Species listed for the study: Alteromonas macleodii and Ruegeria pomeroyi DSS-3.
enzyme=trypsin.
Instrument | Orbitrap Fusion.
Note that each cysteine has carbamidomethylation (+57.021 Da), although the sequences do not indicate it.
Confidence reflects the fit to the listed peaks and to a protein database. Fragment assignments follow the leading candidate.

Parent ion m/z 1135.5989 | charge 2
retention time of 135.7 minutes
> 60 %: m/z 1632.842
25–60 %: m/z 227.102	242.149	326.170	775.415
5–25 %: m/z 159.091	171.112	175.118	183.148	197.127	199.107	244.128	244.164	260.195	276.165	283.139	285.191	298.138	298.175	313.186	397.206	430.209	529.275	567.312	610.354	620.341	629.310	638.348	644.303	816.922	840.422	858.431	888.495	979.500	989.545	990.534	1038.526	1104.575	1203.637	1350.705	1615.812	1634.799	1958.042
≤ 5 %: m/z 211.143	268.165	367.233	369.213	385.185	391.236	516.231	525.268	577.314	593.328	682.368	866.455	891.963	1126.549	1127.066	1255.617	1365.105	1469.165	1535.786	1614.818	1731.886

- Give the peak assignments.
  y2 at 260.195, y3 at 391.236, y4 at 577.314, y6 at 775.415, y7 at 888.495, y8 at 989.545, y9 at 1104.575, y10 at 1203.637, y11 at 1350.705, y13 at 1535.786, y14 at 1632.842, y14(2+) at 816.922, y15(2+) at 866.455, y17(2+) at 979.500, b2 at 171.112, b3 at 242.149, b4 at 313.186, b7 at 638.348, y14-18 at 1614.818, y14-17 at 1615.812, b7-18 at 620.341, a4 at 285.191, a7 at 610.354, int(LP-28) at 183.148, int(VP) at 197.127, int(PT) at 199.107, int(LP) at 211.143, int(PE) at 227.102, int(PGQ) at 283.139, int(APE) at 298.138, int(PEV) at 326.170, int(PTW) at 385.185, int(APEV) at 397.206, int(PGQF) at 430.209, int(PGQFV) at 529.275, int(PTWML) at 629.310, int(PGQFVD) at 644.303, imm. W at 159.091

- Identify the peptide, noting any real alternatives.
  GLAAPEVPGQFVDTLPTWMLK 99%